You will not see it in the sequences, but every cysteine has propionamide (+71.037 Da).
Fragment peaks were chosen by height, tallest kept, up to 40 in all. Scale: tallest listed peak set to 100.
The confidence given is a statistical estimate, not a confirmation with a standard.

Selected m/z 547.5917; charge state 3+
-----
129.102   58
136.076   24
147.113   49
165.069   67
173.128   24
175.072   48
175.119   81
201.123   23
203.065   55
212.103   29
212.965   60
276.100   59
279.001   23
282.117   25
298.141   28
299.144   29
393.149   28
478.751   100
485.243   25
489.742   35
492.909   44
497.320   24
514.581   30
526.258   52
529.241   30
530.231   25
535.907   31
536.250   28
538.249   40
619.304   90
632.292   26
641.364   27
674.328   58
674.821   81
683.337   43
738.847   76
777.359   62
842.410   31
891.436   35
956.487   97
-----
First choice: M(ox)QQSGHPW(diox)SGPKPR (40%)
Precursor neutral mass: 1639.753 Da
Peak assignments:
478.751 → y8++
956.487 → y8
619.304 → y11++
674.821 → y12-NH3++
175.119 → y1
738.847 → y13-NH3++
276.100 → b2
674.328 → y12-H2O++
526.258 → p-CH4SO+++
683.337 → y12++
842.410 → y7-NH3
212.103 → b2-CH4SO
641.364 → y6
282.117 → int. SGH
497.320 → y4

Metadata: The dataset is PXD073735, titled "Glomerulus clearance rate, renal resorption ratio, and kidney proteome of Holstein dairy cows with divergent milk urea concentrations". The sample was taken from Bos taurus. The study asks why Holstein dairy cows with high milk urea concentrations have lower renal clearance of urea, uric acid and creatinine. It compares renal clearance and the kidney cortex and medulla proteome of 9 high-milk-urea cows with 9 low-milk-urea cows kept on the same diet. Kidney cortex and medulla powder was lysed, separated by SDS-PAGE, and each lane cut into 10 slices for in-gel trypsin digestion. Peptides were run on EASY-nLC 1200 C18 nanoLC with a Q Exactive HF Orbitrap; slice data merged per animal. The sample: strain: German Holstein; material: kidney cortex and medulla; medium: total mixed ration, 15% crude protein. enzyme=trypsin. Instrument for these spectra: Q Exactive HF.